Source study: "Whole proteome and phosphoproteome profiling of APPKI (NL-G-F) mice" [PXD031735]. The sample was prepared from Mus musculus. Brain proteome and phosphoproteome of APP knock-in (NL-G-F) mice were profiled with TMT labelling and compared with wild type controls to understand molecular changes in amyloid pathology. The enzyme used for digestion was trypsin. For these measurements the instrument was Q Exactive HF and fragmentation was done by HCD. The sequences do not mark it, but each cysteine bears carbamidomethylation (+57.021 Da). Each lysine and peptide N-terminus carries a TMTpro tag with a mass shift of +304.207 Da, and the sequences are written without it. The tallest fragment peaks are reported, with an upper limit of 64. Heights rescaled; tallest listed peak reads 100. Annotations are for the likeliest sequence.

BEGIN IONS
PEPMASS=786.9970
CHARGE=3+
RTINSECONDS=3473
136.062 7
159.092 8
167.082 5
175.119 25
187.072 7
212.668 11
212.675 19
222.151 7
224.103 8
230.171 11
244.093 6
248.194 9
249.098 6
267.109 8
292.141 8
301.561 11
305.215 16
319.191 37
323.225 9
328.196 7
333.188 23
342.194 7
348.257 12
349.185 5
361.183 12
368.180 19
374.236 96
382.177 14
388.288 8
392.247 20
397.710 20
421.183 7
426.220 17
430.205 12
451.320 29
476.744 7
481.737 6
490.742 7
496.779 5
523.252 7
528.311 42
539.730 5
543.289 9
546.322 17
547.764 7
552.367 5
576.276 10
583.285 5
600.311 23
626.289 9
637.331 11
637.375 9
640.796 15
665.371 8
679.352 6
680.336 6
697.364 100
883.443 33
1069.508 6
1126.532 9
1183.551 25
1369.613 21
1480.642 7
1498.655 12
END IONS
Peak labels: 159.09 is imm W, 175.12 is y1, 187.07 is int. EG, 244.09 is int. GEG, 249.10 is int. HE-H2O, 267.11 is int. HE, 292.14 is int. PGH, 305.22 is intact tag, 333.19 is b4-H3PO4(2+), 349.19 is y7-H3PO4(2+), 361.18 is y3, 382.18 is b4(2+), 397.71 is b5-H3PO4(2+), 421.18 is int. PGHE, 426.22 is b6-H3PO4(2+), 430.21 is y4-H3PO4, 490.74 is b7-H3PO4(2+), 528.31 is b3-H3PO4, 539.73 is b7(2+), 543.29 is y5-H3PO4, 547.76 is b9-H3PO4(2+), 576.28 is b10-H3PO4(2+), 600.31 is y6-H3PO4, 626.29 is b3, 640.80 is b11-H3PO4(2+), 665.37 is b4-H3PO4, 697.36 is y7-H3PO4, 883.44 is y8-H3PO4, 1069.51 is y10-H3PO4, 1126.53 is y11-H3PO4, 1183.55 is y12-H3PO4, 1369.61 is y14-H3PO4, 1498.66 is y15-H3PO4
Best hit: S[Phospho]PGHEGEGGGEWPGIS[Phospho]GER
Posterior probability: 0.99
Other candidates: nothing close
PTMs: phosphorylation on S1 and phosphorylation on S16
Calculated mass: 2357.9640 Da
Mass error: +2.2 ppm
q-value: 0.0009
Stretches of unproven order: S1-G3, E5-E7, G8-S16, G17-E18